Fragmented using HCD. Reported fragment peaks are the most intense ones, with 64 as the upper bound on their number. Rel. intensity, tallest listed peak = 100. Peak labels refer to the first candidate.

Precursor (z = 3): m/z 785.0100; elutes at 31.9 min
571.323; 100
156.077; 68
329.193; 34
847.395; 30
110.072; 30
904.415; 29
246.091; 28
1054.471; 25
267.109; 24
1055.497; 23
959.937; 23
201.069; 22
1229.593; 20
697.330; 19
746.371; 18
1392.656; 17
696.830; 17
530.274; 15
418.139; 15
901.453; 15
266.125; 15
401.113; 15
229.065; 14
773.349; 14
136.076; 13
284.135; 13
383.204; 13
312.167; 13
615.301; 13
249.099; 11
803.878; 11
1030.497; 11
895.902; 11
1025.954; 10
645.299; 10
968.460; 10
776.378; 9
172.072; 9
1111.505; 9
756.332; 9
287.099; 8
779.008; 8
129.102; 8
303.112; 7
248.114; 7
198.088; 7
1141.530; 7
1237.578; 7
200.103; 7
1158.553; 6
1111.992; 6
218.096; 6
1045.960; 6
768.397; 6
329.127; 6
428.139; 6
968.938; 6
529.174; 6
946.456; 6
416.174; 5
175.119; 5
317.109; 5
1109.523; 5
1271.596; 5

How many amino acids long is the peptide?
20 amino acid residues.

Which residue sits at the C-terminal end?
Histidine, symbol H.

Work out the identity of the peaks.
y1 +H at 156.077; y2 +Q at 284.135; y3 +V at 383.204; y4 +F at 530.274; y5 +D at 645.299; y7 +KQ at 901.453; y8 +E at 1030.497; y9 +Q at 1158.553; y10 +A at 1229.593; y10++ at 615.301; y11 +Y at 1392.656; y11++ at 696.830; y12++ +V at 746.371; y13++ +D at 803.878; y14++ +S at 847.395; y15++ +N at 904.415; y17++ +DQ at 1025.954; y18++ +G at 1054.471; b2 +MN at 246.091; b3 +G at 303.112; b4 +D at 418.139; y2-H2O at 266.125; y2-NH3 at 267.109; y6-NH3 at 756.332; y9-NH3 at 1141.530; y15-NH3++ at 895.902; y16-NH3++ at 959.937; y18-NH3++ at 1045.960; b2-NH3 at 229.065; b4-NH3 at 401.113; b5-NH3 at 529.174; a2 at 218.096; parent-H2O+++ at 779.008; internal NG at 172.072; internal AQ at 200.103; internal NGD at 287.099; internal NSD at 317.109; immonium H at 110.072; immonium Y at 136.076; y11++ M+1 at 697.330

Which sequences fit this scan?
MNGDQNSDVYAQEKQDFVQH (0.99)

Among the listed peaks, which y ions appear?
y1, y2, y3, y4, y5, y7, y8, y9, y10, y11, y12, y13, y14, y15, y17 and y18.

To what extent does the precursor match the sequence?
The calculated m/z equals 785.0098; accordingly, the error equals +0.2 ppm.

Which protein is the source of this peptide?
Farnesyl pyrophosphate synthase (FDPS, P14324), residues 67 to 86.

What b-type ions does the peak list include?
b2, b3 and b4.